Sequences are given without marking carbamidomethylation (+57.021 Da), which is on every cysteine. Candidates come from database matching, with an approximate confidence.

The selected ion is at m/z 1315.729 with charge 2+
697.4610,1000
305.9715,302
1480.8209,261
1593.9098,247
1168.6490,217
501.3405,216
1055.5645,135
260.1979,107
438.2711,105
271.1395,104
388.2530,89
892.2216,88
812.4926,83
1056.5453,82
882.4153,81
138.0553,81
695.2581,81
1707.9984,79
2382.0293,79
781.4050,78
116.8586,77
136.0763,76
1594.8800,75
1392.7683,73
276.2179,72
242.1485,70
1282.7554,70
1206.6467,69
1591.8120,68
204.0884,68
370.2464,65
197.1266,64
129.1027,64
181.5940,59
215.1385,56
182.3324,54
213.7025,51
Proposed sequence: FYTENGVLLLAQLLNEDPVLQLK, probability 90%
Monoisotopic mass: 2629.4367 Da
Cleavages seen: 9 of 22
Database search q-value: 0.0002
Organism: Homo sapiens
Observed mass: 2629.443 Da
Order not fixed by the main ion series: F1-L9, A11-L13, N15-E16, P18-V19, L22-K23
Fragment assignments: y1-H2O = 129.1027, imm(Y) = 136.0763, int. PV = 197.1266, int. QL = 242.1485, y2 = 260.1979, int. NGV = 271.1395, y3 = 388.2530, int. PVLQ = 438.2711, y4 = 501.3405, b6-NH3 = 695.2581, y6 = 697.4610, y7 = 812.4926, y9 = 1055.5645, y10 = 1168.6490, y12-NH3 = 1392.7683, y13 = 1480.8209, y14 = 1593.9098

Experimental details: Organism(s): Homo sapiens. Conditions of this sample: run type: fraction series; material: kidney cortex biopsy, pooled; fraction: gel slice 06. The digest was prepared with trypsin. Instrument for these spectra: Q Exactive HF.